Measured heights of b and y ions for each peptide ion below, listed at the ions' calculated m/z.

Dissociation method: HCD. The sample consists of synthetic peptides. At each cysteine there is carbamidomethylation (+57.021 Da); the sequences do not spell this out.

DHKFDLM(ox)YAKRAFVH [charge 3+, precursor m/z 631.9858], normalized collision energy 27
156.077	75	y1+
253.093	100	b2+
255.145	4	y2+
381.188	17	b3+
528.257	8	b4+
643.283	4	b5+
683.850	12	y11++
757.385	63	y12++
820.406	8	b13++
821.432	75	y13++
869.940	29	b14++
991.547	4	y8+

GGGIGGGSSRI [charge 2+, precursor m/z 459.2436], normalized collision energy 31
115.050	2	b2+
172.072	6	b3+
285.156	2	b4+
462.267	2	y4+
519.289	6	y5+
576.310	19	y6+
633.331	100	y7+
746.416	1	y8+
803.437	1	y9+

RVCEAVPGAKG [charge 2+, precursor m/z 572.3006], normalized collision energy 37
204.134	40	y2+
256.177	1	b2+
275.171	8	y3+
308.647	3	b5++
332.193	6	y4+
416.207	2	b3+
429.246	43	y5+
528.314	1	y6+
545.250	18	b4+
616.287	48	b5+
715.356	100	b6+
869.430	40	b8+
940.467	42	b9+

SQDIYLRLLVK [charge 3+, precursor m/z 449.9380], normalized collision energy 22
147.113	3	y1+
216.098	18	b2+
246.181	1	y2+
331.125	3	b3+
452.803	7	y7++
509.345	10	y8++
566.858	100	y9++
630.887	6	y10++

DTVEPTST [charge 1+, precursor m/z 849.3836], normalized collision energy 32
207.098	11	y2+
217.082	10	b2+
308.145	10	y3+
316.150	9	b3+
405.198	100	y4+
445.193	8	b4+
534.241	4	y5+
542.246	4	b5+
730.325	2	b7+

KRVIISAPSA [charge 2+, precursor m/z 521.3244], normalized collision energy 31
177.087	6	y2+
274.140	84	y3+
345.177	4	y4+
384.758	7	b7++
433.285	6	b8++
476.801	3	b9++
497.356	5	b4+
610.440	12	b5+
697.472	11	b6+
768.509	100	b7+

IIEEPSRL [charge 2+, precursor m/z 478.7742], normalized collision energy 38
227.175	16	b2+
236.648	5	y4++
288.203	3	y2+
356.218	2	b3+
375.235	4	y3+
472.288	75	y4+
601.330	31	y5+
730.373	100	y6+
843.457	22	y7+